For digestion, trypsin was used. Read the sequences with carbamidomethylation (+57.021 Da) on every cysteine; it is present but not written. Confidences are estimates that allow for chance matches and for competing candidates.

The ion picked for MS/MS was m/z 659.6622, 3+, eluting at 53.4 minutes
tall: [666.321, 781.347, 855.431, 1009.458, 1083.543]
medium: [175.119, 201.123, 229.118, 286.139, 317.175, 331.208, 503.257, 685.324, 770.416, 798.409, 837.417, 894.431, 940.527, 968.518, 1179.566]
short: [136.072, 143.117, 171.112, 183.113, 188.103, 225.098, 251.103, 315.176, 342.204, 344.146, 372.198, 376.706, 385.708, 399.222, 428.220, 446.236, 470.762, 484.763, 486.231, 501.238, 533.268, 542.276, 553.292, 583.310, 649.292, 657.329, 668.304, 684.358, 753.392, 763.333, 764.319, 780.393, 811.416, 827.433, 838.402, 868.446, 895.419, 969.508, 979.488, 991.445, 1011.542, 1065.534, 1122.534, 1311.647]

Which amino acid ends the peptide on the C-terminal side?
Arginine (R)

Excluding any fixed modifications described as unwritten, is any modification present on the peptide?
No, there is none to report.

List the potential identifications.
- NTREPSLGLDLDYGDGVR	99%

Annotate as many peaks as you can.
143.117 = internal-LG-CO | 171.112 = internal-LG | 175.119 = y1 | 183.113 = internal-SL-H2O | 188.103 = a2 | 201.123 = internal-SL | 229.118 = internal-LD | 286.139 = internal-GLD | 331.208 = y3 | 342.204 = internal-LDL | 344.146 = internal-DLD | 372.198 = b3 | 399.222 = internal-LGLD | 428.220 = b8^2+ | 446.236 = y4 | 484.763 = b9^2+ | 486.231 = y5-NH3 | 501.238 = b4 | 503.257 = y5 | 533.268 = b10-H2O^2+ | 542.276 = b10^2+ | 583.310 = internal-PSLGLD | 649.292 = y6-NH3 | 657.329 = a6 | 666.321 = y6 | 668.304 = b6-NH3 | 685.324 = b6 | 763.333 = y7-H2O | 764.319 = y7-NH3 | 770.416 = a7 | 780.393 = b7-H2O | 781.347 = y7 | 798.409 = b7 | 827.433 = a8 | 837.417 = b8-H2O | 838.402 = b8-NH3 | 855.431 = b8 | 894.431 = y8 | 940.527 = a9 | 968.518 = b9 | 991.445 = y9-H2O | 1009.458 = y9 | 1065.534 = b10-H2O | 1083.543 = b10 | 1122.534 = y10 | 1179.566 = y11 | 1311.647 = b12

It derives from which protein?
Uncharacterized protein (SMACR_04566, A0A8S9A3H8), residues 240 to 257.